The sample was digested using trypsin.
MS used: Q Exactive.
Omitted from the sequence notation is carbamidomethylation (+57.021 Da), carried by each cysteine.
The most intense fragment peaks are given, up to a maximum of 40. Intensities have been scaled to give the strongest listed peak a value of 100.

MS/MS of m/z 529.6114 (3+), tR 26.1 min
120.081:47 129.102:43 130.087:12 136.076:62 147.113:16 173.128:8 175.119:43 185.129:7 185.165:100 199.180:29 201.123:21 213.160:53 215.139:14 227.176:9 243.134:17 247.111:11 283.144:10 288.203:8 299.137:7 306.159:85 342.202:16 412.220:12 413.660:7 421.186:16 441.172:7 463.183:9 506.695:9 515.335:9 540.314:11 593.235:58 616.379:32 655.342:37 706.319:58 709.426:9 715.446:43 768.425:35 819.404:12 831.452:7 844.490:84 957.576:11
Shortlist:
#1 DLKPSNILLGDDMR: 0.99
Precursor error: -0.6 ppm; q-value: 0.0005; Measured neutral mass: 1585.812 Da; Stretches of unproven order: D1-N6, G10-D11
Fragment ions: 175.119 (y1), 306.159 (y2), 421.186 (y3), 593.235 (y5), 706.319 (y6), 819.404 (y7), 655.342 (b6), 768.425 (b7), 201.123 (a2), 299.137 (internal PSN), 412.220 (internal PSNI)